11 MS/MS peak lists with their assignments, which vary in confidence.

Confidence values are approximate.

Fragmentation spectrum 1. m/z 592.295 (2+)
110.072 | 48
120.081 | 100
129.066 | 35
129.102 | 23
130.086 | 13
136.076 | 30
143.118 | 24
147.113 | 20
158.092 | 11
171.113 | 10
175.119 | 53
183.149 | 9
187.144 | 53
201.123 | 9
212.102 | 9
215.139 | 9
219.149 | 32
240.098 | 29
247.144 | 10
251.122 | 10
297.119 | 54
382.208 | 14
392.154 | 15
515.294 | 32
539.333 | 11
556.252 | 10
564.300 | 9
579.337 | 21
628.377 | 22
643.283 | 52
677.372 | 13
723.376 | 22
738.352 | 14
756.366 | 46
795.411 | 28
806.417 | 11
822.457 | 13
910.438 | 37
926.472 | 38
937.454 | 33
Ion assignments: no assignments
Possible sequences: unidentified

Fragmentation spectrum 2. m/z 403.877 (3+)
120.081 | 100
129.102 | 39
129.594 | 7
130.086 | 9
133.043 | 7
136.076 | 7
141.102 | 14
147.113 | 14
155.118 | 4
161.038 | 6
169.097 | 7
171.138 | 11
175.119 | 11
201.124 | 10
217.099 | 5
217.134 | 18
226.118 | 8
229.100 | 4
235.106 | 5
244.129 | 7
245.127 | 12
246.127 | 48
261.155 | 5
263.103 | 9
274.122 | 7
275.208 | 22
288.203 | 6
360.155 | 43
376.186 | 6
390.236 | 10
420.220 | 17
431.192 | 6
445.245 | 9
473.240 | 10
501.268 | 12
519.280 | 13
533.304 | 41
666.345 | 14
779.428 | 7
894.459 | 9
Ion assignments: no assignments
Possible sequences: none found

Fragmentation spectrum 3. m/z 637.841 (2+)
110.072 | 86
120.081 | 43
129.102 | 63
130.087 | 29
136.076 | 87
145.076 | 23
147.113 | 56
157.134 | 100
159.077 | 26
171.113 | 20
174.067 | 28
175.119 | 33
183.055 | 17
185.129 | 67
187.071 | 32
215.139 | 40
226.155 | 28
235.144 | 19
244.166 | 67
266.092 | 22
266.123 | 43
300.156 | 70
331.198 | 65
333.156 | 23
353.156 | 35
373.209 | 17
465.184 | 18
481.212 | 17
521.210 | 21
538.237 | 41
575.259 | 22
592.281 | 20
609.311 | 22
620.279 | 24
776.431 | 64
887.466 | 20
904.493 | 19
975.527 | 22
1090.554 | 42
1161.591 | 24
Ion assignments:
157.134 → a2
175.119 → y1
185.129 → b2
300.156 → b3
887.466 → y8-NH3
904.493 → y8
975.527 → y9
1090.554 → y10
1161.591 → y11
Possible sequences:
1. IADASVMPTITR | more likely than not, 80%

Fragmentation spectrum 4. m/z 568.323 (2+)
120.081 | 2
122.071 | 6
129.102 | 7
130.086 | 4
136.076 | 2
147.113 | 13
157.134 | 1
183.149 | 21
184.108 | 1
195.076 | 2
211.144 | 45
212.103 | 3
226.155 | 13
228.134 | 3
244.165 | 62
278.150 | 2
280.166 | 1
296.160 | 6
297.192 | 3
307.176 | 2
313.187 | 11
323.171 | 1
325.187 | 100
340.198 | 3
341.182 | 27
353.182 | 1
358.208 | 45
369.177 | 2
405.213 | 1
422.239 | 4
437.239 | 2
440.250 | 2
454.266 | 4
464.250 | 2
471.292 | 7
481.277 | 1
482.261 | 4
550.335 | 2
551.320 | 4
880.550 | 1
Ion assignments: no assignments
Possible sequences: unassigned

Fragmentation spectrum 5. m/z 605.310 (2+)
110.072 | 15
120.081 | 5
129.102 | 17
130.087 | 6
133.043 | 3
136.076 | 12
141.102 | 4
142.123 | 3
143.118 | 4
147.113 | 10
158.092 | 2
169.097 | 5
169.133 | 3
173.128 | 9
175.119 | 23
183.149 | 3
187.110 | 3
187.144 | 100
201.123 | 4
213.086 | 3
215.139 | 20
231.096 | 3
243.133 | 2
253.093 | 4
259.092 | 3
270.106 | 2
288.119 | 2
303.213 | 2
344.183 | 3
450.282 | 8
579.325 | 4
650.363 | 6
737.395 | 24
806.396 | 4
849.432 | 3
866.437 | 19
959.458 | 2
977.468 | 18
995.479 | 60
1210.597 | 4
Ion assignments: no assignments
Possible sequences: no reliable match

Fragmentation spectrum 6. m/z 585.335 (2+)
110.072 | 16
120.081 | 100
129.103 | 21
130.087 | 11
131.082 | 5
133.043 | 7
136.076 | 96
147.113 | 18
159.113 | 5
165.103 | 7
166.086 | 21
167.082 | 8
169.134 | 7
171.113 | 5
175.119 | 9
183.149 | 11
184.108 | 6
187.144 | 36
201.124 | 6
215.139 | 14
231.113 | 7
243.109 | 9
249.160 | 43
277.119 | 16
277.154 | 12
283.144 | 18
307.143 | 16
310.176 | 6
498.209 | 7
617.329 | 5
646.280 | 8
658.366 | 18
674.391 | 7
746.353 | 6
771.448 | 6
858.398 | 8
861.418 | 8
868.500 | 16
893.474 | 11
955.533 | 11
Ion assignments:
175.119 → y1
187.144 → a2
215.139 → b2
658.366 → y6
771.448 → y7
868.500 → y8
955.533 → y9
Possible sequences:
1. TLSPINAANLR | highly likely, 95%

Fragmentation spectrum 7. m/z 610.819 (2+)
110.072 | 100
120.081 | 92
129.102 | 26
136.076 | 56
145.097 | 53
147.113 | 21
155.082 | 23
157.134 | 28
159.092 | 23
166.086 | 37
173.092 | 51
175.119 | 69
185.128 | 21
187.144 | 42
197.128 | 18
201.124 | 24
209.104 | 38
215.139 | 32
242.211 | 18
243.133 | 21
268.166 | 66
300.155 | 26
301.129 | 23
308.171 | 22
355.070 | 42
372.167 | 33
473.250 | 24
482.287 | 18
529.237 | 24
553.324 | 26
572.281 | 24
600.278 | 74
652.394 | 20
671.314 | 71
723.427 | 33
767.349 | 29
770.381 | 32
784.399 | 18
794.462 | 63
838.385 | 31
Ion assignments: no assignments
Possible sequences: unassigned

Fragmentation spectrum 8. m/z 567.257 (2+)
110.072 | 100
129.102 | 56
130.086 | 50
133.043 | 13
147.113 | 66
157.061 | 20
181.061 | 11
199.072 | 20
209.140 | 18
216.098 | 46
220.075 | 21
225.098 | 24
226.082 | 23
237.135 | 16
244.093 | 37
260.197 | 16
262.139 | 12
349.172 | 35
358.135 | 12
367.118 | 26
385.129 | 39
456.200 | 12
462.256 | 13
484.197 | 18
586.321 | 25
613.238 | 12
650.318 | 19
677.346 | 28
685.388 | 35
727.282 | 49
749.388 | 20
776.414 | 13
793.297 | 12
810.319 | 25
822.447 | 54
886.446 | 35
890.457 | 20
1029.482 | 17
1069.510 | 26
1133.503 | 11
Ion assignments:
110.072 → Imm-H
129.102 → y1-H2O
130.086 → y1-NH3
133.043 → a1
147.113 → y1
220.075 → a2
260.197 → y2
367.118 → int SHC(cam)-H2O
385.129 → int SHC(cam)
886.446 → y7
1133.503 → precursor
Possible sequences:
1. C(cam)SLESHC(cam)LK | about even, 60%

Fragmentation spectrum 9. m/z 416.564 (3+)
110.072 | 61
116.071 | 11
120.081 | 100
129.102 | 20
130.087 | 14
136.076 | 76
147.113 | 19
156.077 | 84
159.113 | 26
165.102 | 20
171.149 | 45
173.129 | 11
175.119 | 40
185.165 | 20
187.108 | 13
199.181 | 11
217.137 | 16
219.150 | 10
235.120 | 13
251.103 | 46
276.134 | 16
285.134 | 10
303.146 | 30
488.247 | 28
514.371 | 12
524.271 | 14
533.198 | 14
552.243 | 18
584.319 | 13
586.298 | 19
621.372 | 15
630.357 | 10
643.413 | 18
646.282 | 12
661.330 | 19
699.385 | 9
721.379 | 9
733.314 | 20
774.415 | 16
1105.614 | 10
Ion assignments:
110.072 → Imm-H
120.081 → Imm-F
129.102 → y1-H2O
130.087 → y1-NH3
147.113 → y1
171.149 → a2
524.271 → y4
661.330 → y5
774.415 → y6
Possible sequences:
1. VVFQLHETFK | highly likely, 90%

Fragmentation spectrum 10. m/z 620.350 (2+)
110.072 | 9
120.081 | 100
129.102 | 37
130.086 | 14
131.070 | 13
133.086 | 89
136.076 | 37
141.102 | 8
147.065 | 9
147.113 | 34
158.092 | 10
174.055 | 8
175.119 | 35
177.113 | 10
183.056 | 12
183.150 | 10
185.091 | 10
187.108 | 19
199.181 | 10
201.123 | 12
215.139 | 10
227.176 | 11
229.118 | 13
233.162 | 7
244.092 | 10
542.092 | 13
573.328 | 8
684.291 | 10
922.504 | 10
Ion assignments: no assignments
Possible sequences: no peptide assigned

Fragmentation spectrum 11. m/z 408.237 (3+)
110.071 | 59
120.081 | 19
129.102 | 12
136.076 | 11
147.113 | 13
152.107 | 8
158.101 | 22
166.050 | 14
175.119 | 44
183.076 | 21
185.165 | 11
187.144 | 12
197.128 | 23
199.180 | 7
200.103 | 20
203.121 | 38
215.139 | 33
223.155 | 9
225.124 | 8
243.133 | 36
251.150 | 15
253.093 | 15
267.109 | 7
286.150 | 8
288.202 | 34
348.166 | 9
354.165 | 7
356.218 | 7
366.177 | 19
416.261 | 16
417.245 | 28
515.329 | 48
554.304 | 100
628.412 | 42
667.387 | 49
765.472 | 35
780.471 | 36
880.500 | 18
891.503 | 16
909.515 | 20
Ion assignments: no assignments
Possible sequences: not identified

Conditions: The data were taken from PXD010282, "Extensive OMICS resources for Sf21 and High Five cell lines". The study's record names Spodoptera frugiperda and Trichoplusia ni. Peptides were generated by digestion with trypsin. Where isotope peaks gave a fragment's charge, it was converted to its singly charged m/z.